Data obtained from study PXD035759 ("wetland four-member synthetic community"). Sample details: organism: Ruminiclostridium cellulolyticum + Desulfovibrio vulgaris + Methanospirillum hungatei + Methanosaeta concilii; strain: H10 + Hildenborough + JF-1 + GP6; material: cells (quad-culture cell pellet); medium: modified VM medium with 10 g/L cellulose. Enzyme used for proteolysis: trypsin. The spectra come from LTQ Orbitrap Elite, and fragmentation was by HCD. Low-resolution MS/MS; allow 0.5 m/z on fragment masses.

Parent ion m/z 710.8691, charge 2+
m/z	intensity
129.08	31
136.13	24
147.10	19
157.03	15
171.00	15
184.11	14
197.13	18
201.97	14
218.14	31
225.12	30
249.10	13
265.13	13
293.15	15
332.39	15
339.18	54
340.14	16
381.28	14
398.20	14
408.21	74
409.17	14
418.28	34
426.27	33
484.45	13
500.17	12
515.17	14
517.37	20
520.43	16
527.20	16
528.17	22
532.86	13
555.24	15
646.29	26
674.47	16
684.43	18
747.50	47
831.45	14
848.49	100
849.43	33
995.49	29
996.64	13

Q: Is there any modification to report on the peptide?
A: Yes. Mods: cyclisation to pyroglutamate on the N-terminus.

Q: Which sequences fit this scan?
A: {"[Gln->pyro-Glu]-QLNSFTTEVSLAK": 0.99}

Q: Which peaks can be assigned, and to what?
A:
y1	147.10
y2	218.14
y4	418.28
y5	517.37
y7	747.50
y8	848.49
y9	995.49
b2	225.12
b3	339.18
b4	426.27
b6	674.47
y1-H2O	129.08
y8-NH3	831.45
b4-H2O	408.21
b5-H2O	555.24
a2	197.13
a4	398.20
y8 M+1	849.43
y9 M+1	996.64

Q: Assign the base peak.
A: The ion observed at m/z 848.49 is y8. It represents the last 8 residues (TTEVSLAK), charge 1+.

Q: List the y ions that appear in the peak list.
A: y1, y2, y4, y5, y7, y8 and y9.

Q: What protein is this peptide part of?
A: Pyridoxal 5'-phosphate synthase subunit PdxT (pdxT, B8I364, Ruminiclostridium cellulolyticum), residues 113 to 125.